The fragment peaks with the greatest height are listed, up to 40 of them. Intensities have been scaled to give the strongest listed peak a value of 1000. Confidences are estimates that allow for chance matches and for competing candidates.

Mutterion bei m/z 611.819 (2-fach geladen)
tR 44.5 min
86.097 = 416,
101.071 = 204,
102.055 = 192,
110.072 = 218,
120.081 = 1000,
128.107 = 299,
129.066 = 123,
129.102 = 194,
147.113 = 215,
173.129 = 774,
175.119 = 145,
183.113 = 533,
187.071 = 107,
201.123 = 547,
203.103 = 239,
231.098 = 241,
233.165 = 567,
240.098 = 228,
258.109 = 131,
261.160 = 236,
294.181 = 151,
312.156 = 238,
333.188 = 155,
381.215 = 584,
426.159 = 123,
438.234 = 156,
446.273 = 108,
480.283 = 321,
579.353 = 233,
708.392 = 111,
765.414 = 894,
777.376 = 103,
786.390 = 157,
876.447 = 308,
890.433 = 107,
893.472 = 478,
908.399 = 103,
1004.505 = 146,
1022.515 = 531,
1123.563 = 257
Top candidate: VTEQGEVVSFK
P(correct): 99%
Modifications: none
Elemental formula: C54H87N13O19
Intensity explained: 76%
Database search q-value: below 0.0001
Protein: Phosphoenolpyruvate carboxylase (ppc, A0A3G8M6Q0)
Protein positions: 639-649
Precursor neutral mass: 1221.623 Da
Order not fixed by the main ion series: none
Interpreted peaks: 120.081 immonium F; 765.414 y7; 173.129 a2; 381.215 y3; 201.123 b2; 183.113 b2-H2O; 1022.515 y9; 893.472 y8; 480.283 y4; 876.447 y8-NH3; 1123.563 y10; 231.098 internal-TE; 203.103 internal-TE-CO; 312.156 b3-H2O; 579.353 y5; 240.098 internal-EQ-H2O; 147.113 y1; 101.071 immonium Q; 129.102 y1-H2O; 102.055 immonium E; 438.234 y8-H2O 2+; 294.181 y2; 1004.505 y9-H2O; 258.109 internal-EQ; 708.392 y6; 187.071 internal-GE

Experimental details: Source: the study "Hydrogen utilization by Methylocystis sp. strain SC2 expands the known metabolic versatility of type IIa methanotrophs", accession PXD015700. In terms of species, the sample is from Methylocystis hydrogenophila. Protease for the digest: trypsin. Mass spectrometer used: Q Exactive.